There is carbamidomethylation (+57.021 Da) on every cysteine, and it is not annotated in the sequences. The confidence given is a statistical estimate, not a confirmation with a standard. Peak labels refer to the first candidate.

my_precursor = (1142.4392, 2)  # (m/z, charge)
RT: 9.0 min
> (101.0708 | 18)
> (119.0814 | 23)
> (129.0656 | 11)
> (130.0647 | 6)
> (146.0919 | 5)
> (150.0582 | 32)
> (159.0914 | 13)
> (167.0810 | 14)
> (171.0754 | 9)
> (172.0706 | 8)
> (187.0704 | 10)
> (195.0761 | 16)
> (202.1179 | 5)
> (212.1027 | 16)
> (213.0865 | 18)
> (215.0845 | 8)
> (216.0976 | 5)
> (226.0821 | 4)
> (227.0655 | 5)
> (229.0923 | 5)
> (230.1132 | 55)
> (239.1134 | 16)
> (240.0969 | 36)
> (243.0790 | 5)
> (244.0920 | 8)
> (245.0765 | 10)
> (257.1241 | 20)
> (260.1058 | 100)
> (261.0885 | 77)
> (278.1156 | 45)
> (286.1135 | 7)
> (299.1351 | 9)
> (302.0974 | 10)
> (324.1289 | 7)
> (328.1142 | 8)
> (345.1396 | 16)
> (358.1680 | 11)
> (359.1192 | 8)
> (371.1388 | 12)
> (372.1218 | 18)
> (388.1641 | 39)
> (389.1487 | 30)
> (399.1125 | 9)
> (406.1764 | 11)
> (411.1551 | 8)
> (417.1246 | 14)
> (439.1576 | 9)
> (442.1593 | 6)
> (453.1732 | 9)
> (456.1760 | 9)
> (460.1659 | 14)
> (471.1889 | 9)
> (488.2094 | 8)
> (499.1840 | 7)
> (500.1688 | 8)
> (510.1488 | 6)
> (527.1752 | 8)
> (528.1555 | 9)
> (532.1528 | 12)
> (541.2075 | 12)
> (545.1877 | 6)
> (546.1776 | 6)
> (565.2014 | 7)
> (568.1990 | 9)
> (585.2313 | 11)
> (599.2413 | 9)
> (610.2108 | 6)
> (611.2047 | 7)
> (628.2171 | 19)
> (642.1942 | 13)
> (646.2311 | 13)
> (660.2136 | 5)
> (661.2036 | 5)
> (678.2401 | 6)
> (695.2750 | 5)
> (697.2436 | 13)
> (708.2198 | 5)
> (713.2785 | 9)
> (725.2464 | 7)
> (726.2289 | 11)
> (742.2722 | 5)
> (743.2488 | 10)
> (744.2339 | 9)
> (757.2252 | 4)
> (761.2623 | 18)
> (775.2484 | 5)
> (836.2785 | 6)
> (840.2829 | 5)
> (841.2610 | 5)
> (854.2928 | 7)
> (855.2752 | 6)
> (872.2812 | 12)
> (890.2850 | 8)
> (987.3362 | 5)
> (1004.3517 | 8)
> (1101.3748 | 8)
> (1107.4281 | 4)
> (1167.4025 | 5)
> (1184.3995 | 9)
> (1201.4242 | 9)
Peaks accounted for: y1 +M (150.0582) | y2 +Q (278.1156) | y3 +Q (406.1764) | b2 +TQ (230.1132) | b3 +D (345.1396) | b4 +D (460.1659) | b6 +GE (646.2311) | b7 +D (761.2623) | b8 +E (890.2850) | b9 +N (1004.3517) | y2-H2O (260.1058) | y2-NH3 (261.0885) | y3-H2O (388.1641) | y3-NH3 (389.1487) | b2-H2O (212.1027) | b2-NH3 (213.0865) | b3-NH3 (328.1142) | b4-H2O (442.1593) | b5-H2O (499.1840) | b5-NH3 (500.1688) | b6-H2O (628.2171) | b7-H2O (743.2488) | b7-NH3 (744.2339) | b8-H2O (872.2812) | b10-NH3 (1101.3748) | b11-H2O (1201.4242) | a2 (202.1179) | int(NGN) (286.1135) | int(DGE) (302.0974) | int(QDD) (359.1192) | int(DDGE) (417.1246) | Q immonium (101.0708) | W immonium (159.0914)
Matches: {"TQDDGEDENNTWNGNSTQQM": "99%"}
Modifications: none | Elemental formula: C88H130N28O42S | Calculated monoisotopic mass: 2282.8618 Da | Error: +0.9 ppm | Matched intensity: 53% | Backbone bonds with an ion: 10 of 19 | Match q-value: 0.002 | Stretches of unproven order: T1-Q2, G5-E6, N10-T17

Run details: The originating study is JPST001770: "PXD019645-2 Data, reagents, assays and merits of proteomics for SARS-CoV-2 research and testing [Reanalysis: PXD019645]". Enzyme used for proteolysis: trypsin. The mass spectrometer used for acquisition was Orbitrap Fusion Lumos.